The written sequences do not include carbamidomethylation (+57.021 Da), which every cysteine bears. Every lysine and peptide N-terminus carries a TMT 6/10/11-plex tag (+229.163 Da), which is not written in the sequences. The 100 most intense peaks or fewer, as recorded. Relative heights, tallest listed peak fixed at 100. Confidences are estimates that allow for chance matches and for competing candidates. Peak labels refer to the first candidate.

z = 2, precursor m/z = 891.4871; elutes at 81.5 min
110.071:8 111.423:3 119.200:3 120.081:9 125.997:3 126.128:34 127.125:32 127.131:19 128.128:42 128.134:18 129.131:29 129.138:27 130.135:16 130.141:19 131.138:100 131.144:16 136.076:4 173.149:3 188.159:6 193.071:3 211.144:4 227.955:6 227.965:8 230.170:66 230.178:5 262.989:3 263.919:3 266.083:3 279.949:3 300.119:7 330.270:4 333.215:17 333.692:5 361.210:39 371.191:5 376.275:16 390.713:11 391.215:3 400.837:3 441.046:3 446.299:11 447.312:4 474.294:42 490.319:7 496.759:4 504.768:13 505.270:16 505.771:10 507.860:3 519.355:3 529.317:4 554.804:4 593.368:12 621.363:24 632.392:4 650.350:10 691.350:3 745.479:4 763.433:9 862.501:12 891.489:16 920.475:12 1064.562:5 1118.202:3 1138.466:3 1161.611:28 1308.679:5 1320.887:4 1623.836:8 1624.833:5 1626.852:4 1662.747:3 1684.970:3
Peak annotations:
reporter ion: 131.138
cleaved tag: 230.170
reporter ion: 128.128
b2: 474.294
b1: 361.210
reporter ion: 126.128
reporter ion: 127.125
reporter ion: 129.131
y8: 1161.611
reporter ion: 129.138
b3: 621.363
reporter ion: 127.131
reporter ion: 130.141
reporter ion: 128.134
a1: 333.215
reporter ion: 130.135
parent²⁺: 891.489
reporter ion: 131.144
y1: 376.275
a3: 593.368
b6: 920.475
y5: 862.501
a2: 446.299
y3: 650.350
immonium F: 120.081
y4: 763.433
y2: 490.319
internal PSD: 300.119
y9: 1308.679
y7: 1064.562
Suggested sequence: MLFPSDVLCNK
Match probability: 99%
Modifications: only the fixed ones | Chemical formula: C74[13C]8H134N16[15N]2O21S2 | Monoisotopic mass: 1780.9621 Da | Precursor error: -1.4 ppm | Intensity explained: 77% | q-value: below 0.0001 | Precursor neutral mass: 1780.960 Da

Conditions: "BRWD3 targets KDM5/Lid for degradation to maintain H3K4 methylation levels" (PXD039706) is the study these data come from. Organism of origin: Drosophila melanogaster. Experimental condition: material: embryos; time: 18-24 h after egg laying; extract: anti-HA immunoprecipitation; mixed conditions: BRWD3-HA IP and Oregon-R control IP, 3 replicates each. The protease used was trypsin. Which instrument and fragmentation? Orbitrap Fusion and HCD.